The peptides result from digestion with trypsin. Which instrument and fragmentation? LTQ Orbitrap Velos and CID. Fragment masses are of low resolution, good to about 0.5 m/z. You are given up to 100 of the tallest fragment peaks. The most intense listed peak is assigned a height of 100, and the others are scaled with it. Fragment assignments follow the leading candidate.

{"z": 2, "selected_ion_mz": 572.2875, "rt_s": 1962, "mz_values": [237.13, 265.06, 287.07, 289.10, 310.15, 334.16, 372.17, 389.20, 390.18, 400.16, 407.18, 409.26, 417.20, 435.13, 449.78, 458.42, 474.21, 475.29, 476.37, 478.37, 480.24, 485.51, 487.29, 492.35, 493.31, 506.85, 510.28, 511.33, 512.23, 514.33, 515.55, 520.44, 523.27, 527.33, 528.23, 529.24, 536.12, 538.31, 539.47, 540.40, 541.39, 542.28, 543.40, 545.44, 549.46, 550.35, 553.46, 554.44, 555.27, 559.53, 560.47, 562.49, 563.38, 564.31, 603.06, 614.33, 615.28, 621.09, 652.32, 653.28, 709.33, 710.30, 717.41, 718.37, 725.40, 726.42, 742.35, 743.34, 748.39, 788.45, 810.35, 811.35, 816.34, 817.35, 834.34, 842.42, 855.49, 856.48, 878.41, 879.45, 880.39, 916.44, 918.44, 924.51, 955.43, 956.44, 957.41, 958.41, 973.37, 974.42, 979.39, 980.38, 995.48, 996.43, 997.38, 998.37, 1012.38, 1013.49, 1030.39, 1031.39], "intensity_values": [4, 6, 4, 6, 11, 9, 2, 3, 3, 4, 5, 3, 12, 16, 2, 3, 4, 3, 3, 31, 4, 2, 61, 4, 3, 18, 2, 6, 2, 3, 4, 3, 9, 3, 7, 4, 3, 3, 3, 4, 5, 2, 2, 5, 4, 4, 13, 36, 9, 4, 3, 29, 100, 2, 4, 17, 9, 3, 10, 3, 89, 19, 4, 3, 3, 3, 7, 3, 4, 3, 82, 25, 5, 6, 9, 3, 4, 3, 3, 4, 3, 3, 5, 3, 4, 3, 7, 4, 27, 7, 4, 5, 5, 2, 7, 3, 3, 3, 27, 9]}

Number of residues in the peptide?
10 amino acid residues.

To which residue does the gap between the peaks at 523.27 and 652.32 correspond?
The residue mass of glutamate (E) is 129.04, which matches the gap of 129.05.

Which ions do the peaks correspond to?
ion	m/z
y2	310.15
y3	409.26
y4	523.27
y5	652.32
y6	709.33
y7	810.35
y8	973.37
y8++	487.29
y9	1030.39
b3	334.16
b4	435.13
b8	834.34
b9	997.38
y8-H2O	955.43
y8-H2O++	478.37
y9-H2O++	506.85
b4-H2O	417.20
b5-H2O	474.21
b8-H2O	816.34
b8-NH3	817.35
b9-H2O	979.39
b9-NH3	980.38
a4	407.18
precursor-H2O++	563.38
y5 isotope	653.28
y6 isotope	710.30
y7 isotope	811.35
y8 isotope	974.42
b9 isotope	998.37
y9 isotope	1031.39

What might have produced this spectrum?
  LGYTGENVYK [very strong]

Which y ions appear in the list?
y2, y3, y4, y5, y6, y7, y8 and y9.

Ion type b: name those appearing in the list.
b3, b4, b8 and b9.